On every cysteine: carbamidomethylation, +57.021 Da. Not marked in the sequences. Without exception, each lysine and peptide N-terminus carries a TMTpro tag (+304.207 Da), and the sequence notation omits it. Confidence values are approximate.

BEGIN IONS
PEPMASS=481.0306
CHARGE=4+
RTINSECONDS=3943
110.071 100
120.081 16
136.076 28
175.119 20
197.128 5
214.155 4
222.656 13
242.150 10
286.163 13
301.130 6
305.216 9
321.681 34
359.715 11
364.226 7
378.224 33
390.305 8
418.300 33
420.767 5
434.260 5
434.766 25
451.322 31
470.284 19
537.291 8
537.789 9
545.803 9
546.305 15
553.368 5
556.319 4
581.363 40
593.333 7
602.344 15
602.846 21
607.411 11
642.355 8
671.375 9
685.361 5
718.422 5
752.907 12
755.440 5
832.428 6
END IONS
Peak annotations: 110.071: imm H | 581.363: b2 | 418.300: b1 | 136.076: imm Y | 602.846: y9(2+) M+1 | 175.119: y1 | 120.081: imm F | 602.344: y9(2+) | 222.656: y3(2+) | 359.715: b3(2+) | 242.150: internal-LQ | 305.216: whole tag | 545.803: y8(2+) | 537.789: y8-17(2+) M+1 | 390.305: a1 | 537.291: y8-17(2+) | 832.428: y6-17 | 301.130: internal-YH | 685.361: y5-17 | 553.368: a2 | 718.422: b3 | 556.319: y4-17 | 214.155: internal-LQ-28
Proposed sequence: IYHLQLFEELRR (confidence 99%)
PTMs: only the fixed ones
Chemical formula: C83[13C]7H142N22[15N]2O22
Theoretical neutral mass: 1920.0906 Da
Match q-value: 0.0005
From protein: Pyruvate kinase PKM (PKM, P14618)
Position in protein: 389-400
Residues the ladder does not order: Q5-E9, L10-R11

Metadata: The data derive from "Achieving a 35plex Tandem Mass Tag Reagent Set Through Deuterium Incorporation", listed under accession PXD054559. Species sampled: Homo sapiens. The study extends TMTpro isobaric tagging to a 35-plex set by adding deuterium-containing reporter variants, normalising non-deuterated and deuterated channels as separate sub-plexes joined by a bridge channel. The approach was applied to compare protein expression between human cell lines and to a cysteine chemoproteomics experiment for compounds binding Pin1 cysteine-113. Recorded for this sample: material: cells. Cleaved with trypsin. Fragmentation was carried out by HCD.